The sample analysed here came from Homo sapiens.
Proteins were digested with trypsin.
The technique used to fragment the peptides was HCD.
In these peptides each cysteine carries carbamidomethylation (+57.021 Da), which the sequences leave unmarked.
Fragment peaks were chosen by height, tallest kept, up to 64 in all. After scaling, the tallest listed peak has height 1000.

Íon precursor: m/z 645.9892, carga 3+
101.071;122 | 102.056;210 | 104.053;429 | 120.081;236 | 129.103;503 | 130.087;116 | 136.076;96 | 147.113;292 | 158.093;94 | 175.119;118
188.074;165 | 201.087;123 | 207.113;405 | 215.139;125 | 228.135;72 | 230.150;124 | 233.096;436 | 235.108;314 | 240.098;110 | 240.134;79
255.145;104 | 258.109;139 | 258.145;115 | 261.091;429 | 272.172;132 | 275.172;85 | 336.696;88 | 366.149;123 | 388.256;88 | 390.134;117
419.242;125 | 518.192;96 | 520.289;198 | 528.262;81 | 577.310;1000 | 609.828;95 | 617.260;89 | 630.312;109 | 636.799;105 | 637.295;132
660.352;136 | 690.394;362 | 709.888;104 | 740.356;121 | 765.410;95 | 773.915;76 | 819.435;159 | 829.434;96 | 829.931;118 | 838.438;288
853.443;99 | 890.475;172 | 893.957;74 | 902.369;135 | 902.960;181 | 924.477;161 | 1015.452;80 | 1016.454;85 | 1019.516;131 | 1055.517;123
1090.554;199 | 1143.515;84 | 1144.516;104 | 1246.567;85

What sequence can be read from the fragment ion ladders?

In neutral form, the 3+ precursor at m/z 645.9892 has a mass of 1934.946 Da.

y series (read from the C-terminus; start 19.018, water plus a proton):
y1 175.119: +156.101 = R
y2 272.172: +97.053 = P
y3 419.242: +147.070 = F
y4 520.289: +101.047 = T
y5 577.310: +57.021 = G
y6 690.394: +113.084 = L/I
y7 819.435: +129.041 = E
y8 890.475: +71.040 = A
y9 1019.516: +129.041 = E
y10 1090.554: +71.038 = A
Difference between MH+ and the last y ion: 845.40 = an unread stretch

b ions: N-terminus first, starting mass one proton (1.007):
b2 261.091: +260.084 = a gap consistent with E + M
b3 390.134: +129.043 = E
b4 518.192: +128.058 = Q
b5 617.260: +99.068 = V
b ion 1246.567: +629.307 = an unread stretch

Given the precursor mass, the b ion at 617.260 and the y ion at 1090.554 break bonds that are 229.15 apart: a gap consistent with K + T

So far the sequence reads [260.084]EQV[229.15]AEAELGTFPR, with masses in place of the unread parts. Read L as L or I.

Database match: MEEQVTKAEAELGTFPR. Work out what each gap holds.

ME weighs 260.083, for the gap of 260.084.
TK weighs 229.143, for the gap of 229.15.
Its calculated mass is 1934.941 Da, and the precursor gives 1934.946.

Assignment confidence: 99%
Ions assigned: y1+ 175.119; y2+ 272.172; y3+ 419.242; y4+ 520.289; y5+ 577.310; y6+ 690.394; y7+ 819.435; y8+ 890.475; y9+ 1019.516; y10+ 1090.554; y11++ 609.828; y12++ 660.352; y13++ 709.888; y14++ 773.915; y15++ 838.438; y16++ 902.960; b2+ 261.091; b3+ 390.134; b4+ 518.192; b5+ 617.260; b11+ 1246.567; y1-NH3+ 158.093; y2-NH3+ 255.145; y6-H2O++ 336.696; y14-NH3++ 765.410; y15-H2O++ 829.434; y15-NH3++ 829.931; y16-H2O++ 893.957; a2+ 233.096; int. AE 201.087; int. QV 228.135; int. TK 230.150; int. EQ-H2O 240.098; int. EQ 258.109; immonium Q 101.071; immonium E 102.056; immonium M 104.053; immonium F 120.081